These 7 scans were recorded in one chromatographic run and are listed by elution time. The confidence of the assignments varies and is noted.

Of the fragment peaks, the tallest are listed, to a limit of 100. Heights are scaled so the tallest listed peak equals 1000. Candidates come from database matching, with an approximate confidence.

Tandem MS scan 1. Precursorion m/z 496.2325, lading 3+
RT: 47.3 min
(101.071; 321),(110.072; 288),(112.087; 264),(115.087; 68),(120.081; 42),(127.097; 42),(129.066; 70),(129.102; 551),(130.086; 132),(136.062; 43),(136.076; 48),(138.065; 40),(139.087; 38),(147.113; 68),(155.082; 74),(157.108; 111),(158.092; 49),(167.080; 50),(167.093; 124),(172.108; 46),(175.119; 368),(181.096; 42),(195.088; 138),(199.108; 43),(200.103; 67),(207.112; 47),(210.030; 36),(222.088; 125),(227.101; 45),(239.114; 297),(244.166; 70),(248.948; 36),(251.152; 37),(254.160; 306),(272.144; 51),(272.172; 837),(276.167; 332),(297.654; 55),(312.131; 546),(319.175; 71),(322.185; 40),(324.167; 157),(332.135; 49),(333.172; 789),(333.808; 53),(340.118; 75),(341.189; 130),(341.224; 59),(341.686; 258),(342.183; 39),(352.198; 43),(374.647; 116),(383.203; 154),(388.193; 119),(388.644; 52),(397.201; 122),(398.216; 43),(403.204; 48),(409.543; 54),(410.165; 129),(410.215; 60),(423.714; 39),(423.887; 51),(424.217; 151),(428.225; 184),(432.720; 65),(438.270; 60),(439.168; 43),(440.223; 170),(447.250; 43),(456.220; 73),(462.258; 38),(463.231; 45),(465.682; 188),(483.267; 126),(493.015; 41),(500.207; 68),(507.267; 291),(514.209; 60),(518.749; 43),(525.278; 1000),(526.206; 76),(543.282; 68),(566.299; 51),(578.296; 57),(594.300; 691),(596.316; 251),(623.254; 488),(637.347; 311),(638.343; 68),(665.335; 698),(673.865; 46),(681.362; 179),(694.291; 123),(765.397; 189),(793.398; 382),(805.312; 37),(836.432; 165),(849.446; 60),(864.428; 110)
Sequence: RPEGPGAQAPSS(ph)PR
How sure: 0.98
Error: +2.1 ppm
Cleavages seen: 11 of 13
From protein: Alpha-taxilin (TXLNA, P40222)
Neutral mass: 1485.676 Da
Fragment annotation: imm Q at 101.071; imm R-NH3 at 112.087; internal GA at 129.066; internal GP at 155.082; y1-H2O at 157.108; y1-NH3 at 158.092; internal AQ-CO at 172.108; y1 at 175.119; internal PE-CO at 199.108; internal AQ at 200.103; internal PE at 227.101; b2 at 254.160; y2 at 272.172; b6^2 at 297.654; y5^2 at 312.131; b7-H2O^2 at 324.167; b7^2 at 333.172; y3-H3PO4 at 341.189; b3 at 383.203; b8-H2O^2 at 388.193; b8^2 at 397.201; b9-H2O^2 at 423.714; y4-H3PO4 at 428.225; b9^2 at 432.720; y3 at 439.168; b4 at 440.223; y5-H3PO4 at 525.278; y4 at 526.206; b6 at 594.300; y6-H3PO4 at 596.316; y5 at 623.254; b7 at 665.335; y6 at 694.291; a8 at 765.397; b8 at 793.398; a9 at 836.432; b9 at 864.428

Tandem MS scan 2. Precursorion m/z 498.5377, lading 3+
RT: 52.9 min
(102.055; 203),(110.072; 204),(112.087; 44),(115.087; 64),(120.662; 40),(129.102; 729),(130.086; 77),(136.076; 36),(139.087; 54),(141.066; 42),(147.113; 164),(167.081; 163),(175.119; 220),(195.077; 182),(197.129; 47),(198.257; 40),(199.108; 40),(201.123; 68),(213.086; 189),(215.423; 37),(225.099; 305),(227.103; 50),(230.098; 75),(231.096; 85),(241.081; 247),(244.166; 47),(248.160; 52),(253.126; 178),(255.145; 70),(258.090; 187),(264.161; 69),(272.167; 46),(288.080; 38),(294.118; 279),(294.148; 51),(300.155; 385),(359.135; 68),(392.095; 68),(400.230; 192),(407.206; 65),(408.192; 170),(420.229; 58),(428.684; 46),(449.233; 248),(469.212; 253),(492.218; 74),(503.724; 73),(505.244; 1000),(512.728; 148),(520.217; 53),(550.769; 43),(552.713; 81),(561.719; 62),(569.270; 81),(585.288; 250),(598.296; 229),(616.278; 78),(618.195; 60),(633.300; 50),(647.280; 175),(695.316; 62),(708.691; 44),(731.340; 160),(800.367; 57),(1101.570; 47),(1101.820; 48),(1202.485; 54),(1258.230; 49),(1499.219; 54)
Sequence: EELSHS(ph)PEPC(cam)TK
How sure: 0.98
Error: +0.5 ppm
Cleavages seen: 6 of 11
From protein: Lysine-specific demethylase 5C (KDM5C, P41229)
Neutral mass: 1492.591 Da
Fragment annotation: a1 at 102.055; imm H at 110.072; y1-H2O at 129.102; y1-NH3 at 130.086; y1 at 147.113; a2 at 231.096; b2-H2O at 241.081; y2 at 248.160; y4^2 at 253.126; internal SHS(ph) at 392.095; y3 at 408.192; y8-H3PO4^2 at 469.212; y4 at 505.244; y9-H3PO4^2 at 512.728; y9-H2O^2 at 552.713; y9^2 at 561.719; y10-H3PO4^2 at 569.270; y5-H2O at 616.278; y6 at 731.340; y7-H3PO4 at 800.367

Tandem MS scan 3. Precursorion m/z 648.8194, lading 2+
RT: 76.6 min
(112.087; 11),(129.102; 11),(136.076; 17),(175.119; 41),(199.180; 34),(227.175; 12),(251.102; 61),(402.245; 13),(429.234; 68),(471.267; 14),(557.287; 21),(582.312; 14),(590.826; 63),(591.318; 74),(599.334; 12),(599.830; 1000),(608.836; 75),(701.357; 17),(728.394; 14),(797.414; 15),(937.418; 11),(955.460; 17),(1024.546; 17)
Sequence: LIDRTES(ph)LNR
How sure: 0.99
Error: +0.6 ppm
Cleavages seen: 4 of 9
From protein: Lymphocyte-specific protein 1 (LSP1, P33241)
Neutral mass: 1295.624 Da
Fragment annotation: imm R-NH3 at 112.087; y1 at 175.119; a2 at 199.180; b2 at 227.175; y3 at 402.245; y7-H3PO4^2 at 429.234; y4-H3PO4 at 471.267; precursor-H3PO4^2 at 599.830; y6-H3PO4 at 701.357; b6 at 728.394; b7-H3PO4 at 797.414; y7-H2O at 937.418; b9-H3PO4 at 1024.546

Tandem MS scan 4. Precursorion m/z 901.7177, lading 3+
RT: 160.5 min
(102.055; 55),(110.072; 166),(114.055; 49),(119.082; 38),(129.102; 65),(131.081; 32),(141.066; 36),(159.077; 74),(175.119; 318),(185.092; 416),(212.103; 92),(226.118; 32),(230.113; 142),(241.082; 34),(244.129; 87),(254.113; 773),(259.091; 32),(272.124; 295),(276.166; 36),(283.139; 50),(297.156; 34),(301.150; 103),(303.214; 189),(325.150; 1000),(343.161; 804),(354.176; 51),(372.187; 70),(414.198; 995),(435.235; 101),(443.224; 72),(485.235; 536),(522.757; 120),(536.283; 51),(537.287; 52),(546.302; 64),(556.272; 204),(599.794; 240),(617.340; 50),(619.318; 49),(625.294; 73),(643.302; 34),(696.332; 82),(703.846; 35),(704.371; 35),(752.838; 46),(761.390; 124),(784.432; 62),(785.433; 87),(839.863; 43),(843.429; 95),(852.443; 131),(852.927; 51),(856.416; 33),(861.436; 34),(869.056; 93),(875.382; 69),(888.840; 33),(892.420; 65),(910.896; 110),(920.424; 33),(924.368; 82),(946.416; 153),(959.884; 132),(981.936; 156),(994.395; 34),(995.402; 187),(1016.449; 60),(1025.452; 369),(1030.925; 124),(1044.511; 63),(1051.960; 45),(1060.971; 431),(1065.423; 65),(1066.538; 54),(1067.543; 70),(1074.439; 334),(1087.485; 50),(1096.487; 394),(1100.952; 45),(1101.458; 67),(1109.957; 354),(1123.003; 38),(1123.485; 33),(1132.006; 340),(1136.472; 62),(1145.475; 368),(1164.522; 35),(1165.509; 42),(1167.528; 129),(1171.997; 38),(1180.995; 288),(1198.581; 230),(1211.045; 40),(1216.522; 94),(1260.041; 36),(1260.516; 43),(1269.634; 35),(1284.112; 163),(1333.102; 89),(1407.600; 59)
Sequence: AASAAAAS(ph)AAAASAAS(ph)GSPGPGEGSAGGEKR
How sure: 0.45
Close rivals: AASAAAAS(ph)AAAASAASGS(ph)PGPGEGSAGGEKR [0.30]; AASAAAAS(ph)AAAAS(ph)AASGSPGPGEGSAGGEKR [0.15]
From protein: Transcription intermediary factor 1-beta (TRIM28, Q13263)
Neutral mass: 2702.131 Da
Fragment annotation (first sequence): imm E at 102.055; y1 at 175.119; b3-H2O at 212.103; b3 at 230.113; b4-H2O at 283.139; b4 at 301.150; y2 at 303.214; b5-H2O at 354.176; b5 at 372.187; b6 at 443.224; y11^2 at 522.757; y5 at 546.302; y13^2 at 599.794; y6 at 617.340; y7 at 704.371; y8 at 761.390; precursor-H3PO4^3 at 869.056; y11 at 1044.511; b14 at 1123.485; y13 at 1198.581; b18-H3PO4 at 1407.600

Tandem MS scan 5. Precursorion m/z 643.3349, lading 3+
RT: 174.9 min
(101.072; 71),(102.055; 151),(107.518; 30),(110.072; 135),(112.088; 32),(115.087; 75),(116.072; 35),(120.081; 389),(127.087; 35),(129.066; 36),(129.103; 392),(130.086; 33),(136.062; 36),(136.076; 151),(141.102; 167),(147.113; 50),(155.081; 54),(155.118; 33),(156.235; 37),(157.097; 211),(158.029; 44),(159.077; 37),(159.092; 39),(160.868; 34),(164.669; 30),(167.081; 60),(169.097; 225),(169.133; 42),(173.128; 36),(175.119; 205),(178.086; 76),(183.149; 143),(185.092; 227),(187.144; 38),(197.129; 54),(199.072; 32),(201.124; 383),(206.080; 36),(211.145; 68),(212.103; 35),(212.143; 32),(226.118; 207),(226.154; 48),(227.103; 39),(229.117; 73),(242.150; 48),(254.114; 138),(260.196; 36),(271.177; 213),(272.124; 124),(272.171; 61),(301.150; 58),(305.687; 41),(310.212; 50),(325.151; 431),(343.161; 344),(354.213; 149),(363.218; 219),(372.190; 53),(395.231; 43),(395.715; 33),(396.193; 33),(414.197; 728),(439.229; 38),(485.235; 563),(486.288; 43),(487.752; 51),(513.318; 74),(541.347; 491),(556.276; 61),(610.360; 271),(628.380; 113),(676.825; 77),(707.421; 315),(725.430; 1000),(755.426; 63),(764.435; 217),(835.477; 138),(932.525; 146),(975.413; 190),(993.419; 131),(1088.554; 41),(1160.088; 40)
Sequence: DLSTS(ph)PKPSPIPSPVLGR
How sure: 0.40
Close rivals: DLS(ph)TSPKPSPIPSPVLGR [0.25]; DLST(ph)SPKPSPIPSPVLGR [0.15]; DLSTSPKPS(ph)PIPSPVLGR [0.05]
From protein: EH domain-binding protein 1 (EHBP1, Q8NDI1)
Neutral mass: 1926.983 Da
Fragment annotation (first sequence): imm R-NH3 at 112.088; y1 at 175.119; a2 at 201.124; b2 at 229.117; y5^2 at 271.177; y6-H2O^2 at 305.687; internal PVL at 310.212; y7-H2O^2 at 354.213; y7^2 at 363.218; internal PSPI at 395.231; y5 at 541.347; y6-H2O at 610.360; y6 at 628.380; y7-H2O at 707.421; y7 at 725.430; b9-H2O at 975.413; b9 at 993.419

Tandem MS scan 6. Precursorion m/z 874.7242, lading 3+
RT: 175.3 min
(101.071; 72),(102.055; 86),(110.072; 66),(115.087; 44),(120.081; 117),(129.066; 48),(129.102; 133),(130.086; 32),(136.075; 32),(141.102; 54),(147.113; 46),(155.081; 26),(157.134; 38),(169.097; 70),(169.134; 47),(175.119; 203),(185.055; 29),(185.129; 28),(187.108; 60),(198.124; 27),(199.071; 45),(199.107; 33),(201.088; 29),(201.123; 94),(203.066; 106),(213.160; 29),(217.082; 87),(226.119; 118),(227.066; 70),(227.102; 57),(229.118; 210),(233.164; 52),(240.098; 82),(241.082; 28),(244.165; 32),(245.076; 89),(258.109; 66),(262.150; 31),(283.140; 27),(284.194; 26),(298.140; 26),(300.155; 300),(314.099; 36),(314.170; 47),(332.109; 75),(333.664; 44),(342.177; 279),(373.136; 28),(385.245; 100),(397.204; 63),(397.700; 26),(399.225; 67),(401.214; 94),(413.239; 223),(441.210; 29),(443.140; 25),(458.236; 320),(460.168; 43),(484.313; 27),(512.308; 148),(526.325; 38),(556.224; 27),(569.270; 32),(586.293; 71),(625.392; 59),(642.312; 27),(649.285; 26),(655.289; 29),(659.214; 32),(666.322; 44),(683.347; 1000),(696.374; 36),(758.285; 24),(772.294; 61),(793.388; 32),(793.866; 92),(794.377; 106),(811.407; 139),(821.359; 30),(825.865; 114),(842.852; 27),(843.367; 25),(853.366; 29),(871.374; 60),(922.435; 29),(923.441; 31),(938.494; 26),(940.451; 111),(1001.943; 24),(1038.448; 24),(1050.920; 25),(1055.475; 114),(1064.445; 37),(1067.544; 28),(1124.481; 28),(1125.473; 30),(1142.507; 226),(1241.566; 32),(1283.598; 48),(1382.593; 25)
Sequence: VEAIVIS(ph)DEETDVSDEQPQGPER
How sure: 0.65
Close rivals: VEAIVISDEET(ph)DVSDEQPQGPER [0.35]
From protein: Zinc finger and BTB domain-containing protein 3 (ZBTB3, Q9H5J0)
Neutral mass: 2621.151 Da
Fragment annotation (first sequence): imm Q at 101.071; imm E at 102.055; internal GP at 155.081; internal AI-CO at 157.134; internal VS-H2O at 169.097; y1 at 175.119; internal SD-H2O at 185.055; internal AI at 185.129; internal VS at 187.108; internal QP-CO at 198.124; internal TD-H2O at 199.071; internal PE-CO at 199.107; internal EA at 201.088; a2 at 201.123; internal SD at 203.066; internal IV at 213.160; internal TD at 217.082; internal QP at 226.119; internal DE-H2O at 227.066; internal PE at 227.102; b2 at 229.118; internal EQ-H2O at 240.098; internal DE at 245.076; internal EQ at 258.109; internal PQG at 283.140; internal AIV at 284.194; b3 at 300.155; internal SDE-H2O at 314.099; internal EAI at 314.170; internal SDE at 332.109; y6-NH3^2 at 333.664; y6^2 at 342.177; internal DEQ at 373.136; a4 at 385.245; y7-H2O^2 at 397.204; y3 at 401.214; b4 at 413.239; y4-NH3 at 441.210; y4 at 458.236; internal SDEQ at 460.168; a5 at 484.313; b5 at 512.308; y5-NH3 at 569.270; y5 at 586.293; b6 at 625.392; y6-NH3 at 666.322; y6 at 683.347; y7-H2O at 793.388; y7-NH3 at 794.377; y7 at 811.407; y8-H2O at 922.435; y8-H2O M+1 at 923.441; y8 at 940.451; y9-NH3 at 1038.448; y9 at 1055.475; y10-NH3 at 1125.473; y10 at 1142.507; y11 at 1241.566; b12-H3PO4 at 1283.598

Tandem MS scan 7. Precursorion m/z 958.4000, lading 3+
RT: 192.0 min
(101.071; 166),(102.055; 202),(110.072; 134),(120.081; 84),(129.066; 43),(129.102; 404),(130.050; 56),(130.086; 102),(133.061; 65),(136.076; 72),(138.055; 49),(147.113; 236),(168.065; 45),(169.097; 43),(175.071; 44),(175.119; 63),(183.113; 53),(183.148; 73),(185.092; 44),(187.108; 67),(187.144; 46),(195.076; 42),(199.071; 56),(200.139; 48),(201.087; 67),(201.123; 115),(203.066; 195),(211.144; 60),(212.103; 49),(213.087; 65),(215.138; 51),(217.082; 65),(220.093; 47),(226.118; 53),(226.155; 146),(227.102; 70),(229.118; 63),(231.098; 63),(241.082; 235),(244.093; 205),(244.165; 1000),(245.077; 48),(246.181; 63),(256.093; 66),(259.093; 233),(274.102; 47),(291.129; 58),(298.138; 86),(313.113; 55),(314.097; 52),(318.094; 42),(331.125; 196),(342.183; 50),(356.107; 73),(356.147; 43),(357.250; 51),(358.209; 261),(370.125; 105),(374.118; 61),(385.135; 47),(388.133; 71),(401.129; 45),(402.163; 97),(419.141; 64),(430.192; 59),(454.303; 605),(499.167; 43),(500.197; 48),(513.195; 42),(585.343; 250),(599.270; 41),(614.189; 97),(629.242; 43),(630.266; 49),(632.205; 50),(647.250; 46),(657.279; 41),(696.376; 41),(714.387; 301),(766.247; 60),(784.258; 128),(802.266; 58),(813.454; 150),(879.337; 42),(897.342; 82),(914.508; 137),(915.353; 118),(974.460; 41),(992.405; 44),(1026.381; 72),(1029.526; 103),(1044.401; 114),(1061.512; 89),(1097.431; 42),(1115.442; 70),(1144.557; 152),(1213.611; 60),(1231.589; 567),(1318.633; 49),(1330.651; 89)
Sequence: EEEEDS(ph)TIEASDQVSDDTVEMPLPK
How sure: 0.40
Close rivals: EEEEDSTIEAS(ph)DQVSDDTVEMPLPK [0.30]; EEEEDST(ph)IEASDQVSDDTVEMPLPK [0.25]
From protein: Nucleoprotein TPR (TPR, P12270)
Neutral mass: 2872.178 Da
Fragment annotation (first sequence): imm Q at 101.071; a1 at 102.055; y1-H2O at 129.102; y1-NH3 at 130.086; y1 at 147.113; internal VS-H2O at 169.097; internal SD-CO at 175.071; internal TV-H2O at 183.113; internal PL-CO at 183.148; internal VS at 187.108; internal TI-CO at 187.144; internal DT-H2O at 199.071; internal EA at 201.087; internal TV at 201.123; internal SD at 203.066; internal PL at 211.144; internal TI at 215.138; internal DT at 217.082; y2-H2O at 226.155; internal VE at 229.118; a2 at 231.098; b2-H2O at 241.082; internal DQ at 244.093; y2 at 244.165; internal ED at 245.077; internal ASD-H2O at 256.093; b2 at 259.093; internal ASD at 274.102; internal SDQ-H2O at 313.113; internal SDD at 318.094; internal SDQ at 331.125; internal MPL at 342.183; internal EED-H2O at 356.107; y3 at 357.250; b3-H2O at 370.125; internal EED at 374.118; b3 at 388.133; internal ASDQ at 402.163; internal SDDT at 419.141; internal SDQV at 430.192; y4 at 454.303; b4-H2O at 499.167; y5 at 585.343; b5-H2O at 614.189; b5 at 632.205; y6-H2O at 696.376; y6 at 714.387; y7 at 813.454; y8 at 914.508; b8-H3PO4 at 915.353; y9 at 1029.526; b9-H3PO4 at 1044.401; b10-H3PO4 at 1115.442; y10 at 1144.557; y11 at 1231.589; y12 at 1330.651

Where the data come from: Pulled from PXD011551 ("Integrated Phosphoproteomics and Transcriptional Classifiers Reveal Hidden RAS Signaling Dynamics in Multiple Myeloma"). The specimen is from Homo sapiens. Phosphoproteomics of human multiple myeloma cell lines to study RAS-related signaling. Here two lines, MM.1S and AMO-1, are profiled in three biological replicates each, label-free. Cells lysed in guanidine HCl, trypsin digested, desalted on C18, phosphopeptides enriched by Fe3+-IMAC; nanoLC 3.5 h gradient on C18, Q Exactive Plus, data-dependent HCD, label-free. The sample: health: multiple myeloma; strain: MM.1S; extract: phosphopeptide enrichment (Fe3+-IMAC). The peptides result from digestion with trypsin. Mass spectrometer Q Exactive Plus, fragmentation HCD.